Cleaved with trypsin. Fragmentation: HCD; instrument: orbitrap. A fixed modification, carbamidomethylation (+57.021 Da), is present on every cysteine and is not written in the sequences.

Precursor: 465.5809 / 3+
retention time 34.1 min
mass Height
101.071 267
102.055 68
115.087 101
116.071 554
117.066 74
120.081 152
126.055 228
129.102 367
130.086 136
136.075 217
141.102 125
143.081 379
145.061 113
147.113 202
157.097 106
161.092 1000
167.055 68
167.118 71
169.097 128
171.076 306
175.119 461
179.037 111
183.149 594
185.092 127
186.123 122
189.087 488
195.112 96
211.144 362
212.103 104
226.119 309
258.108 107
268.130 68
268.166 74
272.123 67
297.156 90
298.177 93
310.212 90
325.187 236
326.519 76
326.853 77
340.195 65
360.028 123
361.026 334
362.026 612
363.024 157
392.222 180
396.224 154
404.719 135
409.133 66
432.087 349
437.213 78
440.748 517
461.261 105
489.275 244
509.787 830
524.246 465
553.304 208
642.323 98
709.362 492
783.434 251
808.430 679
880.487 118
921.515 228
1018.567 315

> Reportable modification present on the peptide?
No, nothing to report.

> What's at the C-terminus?
K = lysine.

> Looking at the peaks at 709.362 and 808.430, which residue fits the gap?
Peak-to-peak difference 99.068; matches valine (V), residue mass 99.068.

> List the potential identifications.
QPWSIPVLPDDK [fairly high, 95%]

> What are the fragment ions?
147.113 = y1; 189.087 = y3 2+; 783.434 = y7; 392.222 = y7 2+; 226.119 = b2; 709.362 = b6; 808.430 = b7; 921.515 = b8; 1018.567 = b9; 129.102 = y1-H2O; 130.086 = y1-NH3; 101.071 = a1; 298.177 = int. SIP; 310.212 = int. IPV

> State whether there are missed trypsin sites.
The peptide contains none.